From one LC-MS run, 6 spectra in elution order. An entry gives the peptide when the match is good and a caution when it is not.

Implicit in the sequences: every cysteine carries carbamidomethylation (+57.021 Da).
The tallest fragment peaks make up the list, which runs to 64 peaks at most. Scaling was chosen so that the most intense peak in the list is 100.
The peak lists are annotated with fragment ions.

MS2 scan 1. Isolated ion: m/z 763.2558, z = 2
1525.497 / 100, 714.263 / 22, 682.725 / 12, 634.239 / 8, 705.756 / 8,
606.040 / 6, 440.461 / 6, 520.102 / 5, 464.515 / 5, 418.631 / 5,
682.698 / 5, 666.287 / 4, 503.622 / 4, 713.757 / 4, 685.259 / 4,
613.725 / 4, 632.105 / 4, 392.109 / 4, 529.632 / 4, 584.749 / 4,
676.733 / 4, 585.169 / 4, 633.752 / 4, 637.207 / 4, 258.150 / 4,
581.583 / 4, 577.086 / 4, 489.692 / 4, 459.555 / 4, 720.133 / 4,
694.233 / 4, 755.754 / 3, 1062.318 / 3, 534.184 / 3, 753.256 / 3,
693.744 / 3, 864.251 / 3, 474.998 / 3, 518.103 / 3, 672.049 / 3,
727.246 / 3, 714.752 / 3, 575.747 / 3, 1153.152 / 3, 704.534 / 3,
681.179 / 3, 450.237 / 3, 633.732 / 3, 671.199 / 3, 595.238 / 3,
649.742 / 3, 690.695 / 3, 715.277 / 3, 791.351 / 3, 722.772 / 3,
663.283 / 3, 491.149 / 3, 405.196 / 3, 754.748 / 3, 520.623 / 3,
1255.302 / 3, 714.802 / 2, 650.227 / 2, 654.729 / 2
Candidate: unknown

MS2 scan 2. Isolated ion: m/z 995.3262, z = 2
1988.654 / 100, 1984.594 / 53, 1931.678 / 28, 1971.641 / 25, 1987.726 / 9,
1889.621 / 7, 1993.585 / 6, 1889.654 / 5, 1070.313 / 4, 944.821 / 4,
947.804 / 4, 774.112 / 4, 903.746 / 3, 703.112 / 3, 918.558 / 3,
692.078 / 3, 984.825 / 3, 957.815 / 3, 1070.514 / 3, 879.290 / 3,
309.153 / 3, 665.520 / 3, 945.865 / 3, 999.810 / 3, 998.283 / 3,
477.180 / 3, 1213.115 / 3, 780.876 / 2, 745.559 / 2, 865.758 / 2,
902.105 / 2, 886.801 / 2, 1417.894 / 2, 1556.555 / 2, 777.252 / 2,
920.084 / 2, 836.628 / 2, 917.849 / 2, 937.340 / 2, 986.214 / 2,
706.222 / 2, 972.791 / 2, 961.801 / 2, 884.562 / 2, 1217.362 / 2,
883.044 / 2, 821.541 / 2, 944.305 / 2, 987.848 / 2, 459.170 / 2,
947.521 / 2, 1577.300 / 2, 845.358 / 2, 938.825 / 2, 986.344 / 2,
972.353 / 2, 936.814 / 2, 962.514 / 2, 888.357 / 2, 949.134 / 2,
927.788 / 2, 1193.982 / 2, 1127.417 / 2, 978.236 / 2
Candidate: none found

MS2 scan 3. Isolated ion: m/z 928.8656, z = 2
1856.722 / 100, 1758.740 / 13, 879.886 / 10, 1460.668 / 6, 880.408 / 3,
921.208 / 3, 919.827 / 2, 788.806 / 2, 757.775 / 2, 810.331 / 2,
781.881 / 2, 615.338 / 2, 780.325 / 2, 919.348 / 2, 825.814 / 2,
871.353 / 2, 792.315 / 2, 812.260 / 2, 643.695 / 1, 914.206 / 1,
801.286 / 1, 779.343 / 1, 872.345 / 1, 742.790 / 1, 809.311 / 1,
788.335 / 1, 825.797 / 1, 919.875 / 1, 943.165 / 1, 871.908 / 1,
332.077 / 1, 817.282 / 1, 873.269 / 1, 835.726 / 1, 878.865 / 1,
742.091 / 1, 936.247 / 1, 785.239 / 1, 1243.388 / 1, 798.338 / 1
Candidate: not identified

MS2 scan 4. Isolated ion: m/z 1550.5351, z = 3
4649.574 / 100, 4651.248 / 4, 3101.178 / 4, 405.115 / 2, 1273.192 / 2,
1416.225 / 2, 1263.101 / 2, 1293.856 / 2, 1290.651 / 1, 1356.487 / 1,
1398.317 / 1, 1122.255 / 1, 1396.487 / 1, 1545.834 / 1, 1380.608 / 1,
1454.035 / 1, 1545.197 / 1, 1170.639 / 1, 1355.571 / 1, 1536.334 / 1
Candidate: unidentified

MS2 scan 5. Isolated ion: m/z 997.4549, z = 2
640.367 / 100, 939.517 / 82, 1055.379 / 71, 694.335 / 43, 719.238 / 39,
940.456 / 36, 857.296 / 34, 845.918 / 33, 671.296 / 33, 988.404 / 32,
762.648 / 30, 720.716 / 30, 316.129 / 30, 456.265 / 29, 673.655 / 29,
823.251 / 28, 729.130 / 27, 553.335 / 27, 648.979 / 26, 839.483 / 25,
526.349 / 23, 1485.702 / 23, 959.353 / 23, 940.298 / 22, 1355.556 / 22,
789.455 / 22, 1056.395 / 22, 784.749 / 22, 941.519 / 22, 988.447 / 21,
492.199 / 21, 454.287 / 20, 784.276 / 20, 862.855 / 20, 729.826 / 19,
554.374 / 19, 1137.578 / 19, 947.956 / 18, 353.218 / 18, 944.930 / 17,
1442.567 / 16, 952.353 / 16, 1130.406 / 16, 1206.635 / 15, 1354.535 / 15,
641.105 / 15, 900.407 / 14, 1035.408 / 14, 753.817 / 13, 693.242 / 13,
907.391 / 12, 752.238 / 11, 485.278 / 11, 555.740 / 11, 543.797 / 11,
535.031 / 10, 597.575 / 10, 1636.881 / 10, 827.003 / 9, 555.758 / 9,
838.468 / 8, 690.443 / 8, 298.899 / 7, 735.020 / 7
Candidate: no reliable match

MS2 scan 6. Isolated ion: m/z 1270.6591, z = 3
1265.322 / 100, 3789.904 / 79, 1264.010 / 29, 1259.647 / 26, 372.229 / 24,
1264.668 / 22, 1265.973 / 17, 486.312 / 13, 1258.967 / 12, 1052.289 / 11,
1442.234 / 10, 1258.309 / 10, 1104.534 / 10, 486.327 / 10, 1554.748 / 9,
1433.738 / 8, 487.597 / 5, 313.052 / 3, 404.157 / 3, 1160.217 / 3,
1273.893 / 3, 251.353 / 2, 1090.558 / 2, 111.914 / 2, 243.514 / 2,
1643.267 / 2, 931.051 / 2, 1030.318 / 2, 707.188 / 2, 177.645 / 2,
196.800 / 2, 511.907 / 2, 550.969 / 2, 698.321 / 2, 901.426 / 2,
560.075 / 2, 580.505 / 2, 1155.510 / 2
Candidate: no confident match

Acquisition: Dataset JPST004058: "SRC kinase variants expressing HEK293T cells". Species of origin: Homo sapiens. Proteolysis was carried out with trypsin.